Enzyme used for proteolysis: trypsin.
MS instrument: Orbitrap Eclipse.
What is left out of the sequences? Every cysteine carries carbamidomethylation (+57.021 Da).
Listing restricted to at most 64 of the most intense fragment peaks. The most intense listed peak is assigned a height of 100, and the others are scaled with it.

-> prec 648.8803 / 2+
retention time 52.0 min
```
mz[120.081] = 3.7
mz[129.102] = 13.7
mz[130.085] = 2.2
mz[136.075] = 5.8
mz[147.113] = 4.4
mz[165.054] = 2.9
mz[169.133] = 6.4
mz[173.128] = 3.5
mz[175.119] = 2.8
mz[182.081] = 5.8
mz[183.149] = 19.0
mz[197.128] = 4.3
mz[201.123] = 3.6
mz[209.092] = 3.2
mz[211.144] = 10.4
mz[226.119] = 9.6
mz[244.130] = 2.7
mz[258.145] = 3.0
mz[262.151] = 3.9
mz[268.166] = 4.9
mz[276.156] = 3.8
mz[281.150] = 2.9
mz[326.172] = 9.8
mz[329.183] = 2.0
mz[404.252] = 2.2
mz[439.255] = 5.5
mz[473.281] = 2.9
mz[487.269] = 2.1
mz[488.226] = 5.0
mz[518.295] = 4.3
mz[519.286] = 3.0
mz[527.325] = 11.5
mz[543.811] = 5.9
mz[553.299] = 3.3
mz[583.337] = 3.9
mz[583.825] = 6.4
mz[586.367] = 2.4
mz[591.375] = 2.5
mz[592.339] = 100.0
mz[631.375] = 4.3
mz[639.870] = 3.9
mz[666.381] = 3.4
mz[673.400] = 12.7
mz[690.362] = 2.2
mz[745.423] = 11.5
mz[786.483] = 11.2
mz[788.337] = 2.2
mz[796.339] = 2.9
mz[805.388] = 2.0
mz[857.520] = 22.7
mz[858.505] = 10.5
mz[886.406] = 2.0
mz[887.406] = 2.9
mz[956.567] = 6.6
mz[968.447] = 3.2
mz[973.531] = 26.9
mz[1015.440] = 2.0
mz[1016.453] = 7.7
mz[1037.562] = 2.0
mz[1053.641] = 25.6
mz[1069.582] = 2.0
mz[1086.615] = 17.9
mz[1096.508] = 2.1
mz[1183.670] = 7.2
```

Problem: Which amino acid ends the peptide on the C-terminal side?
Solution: K = lysine.

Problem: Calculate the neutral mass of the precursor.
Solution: In daltons, 1295.746, from (m/z − 1.00728) × 2.

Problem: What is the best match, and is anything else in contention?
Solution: IPLDLNINKEK
How sure: confident

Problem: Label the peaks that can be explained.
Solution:
m/z 592.339: y_10²⁺
m/z 973.531: y_8
m/z 183.149: a_2
m/z 1086.615: y_9
m/z 129.102: y_1-H2O
m/z 745.423: y_6
m/z 858.505: y_7
m/z 211.144: b_2
m/z 326.172: internal-PLD
m/z 1183.670: y_10
m/z 583.825: y_10-NH3²⁺
m/z 543.811: y_9²⁺
m/z 439.255: b_4
m/z 147.113: y_1
m/z 518.295: y_4
m/z 631.375: y_5
m/z 639.870: precursor-H2O²⁺
m/z 583.337: y_10-H2O²⁺
m/z 276.156: y_2
m/z 666.381: b_6
m/z 553.299: internal-PLDLN
m/z 258.145: y_2-H2O
m/z 130.085: y_1-NH3
m/z 404.252: y_3
m/z 487.269: y_8²⁺
m/z 1069.582: y_9-NH3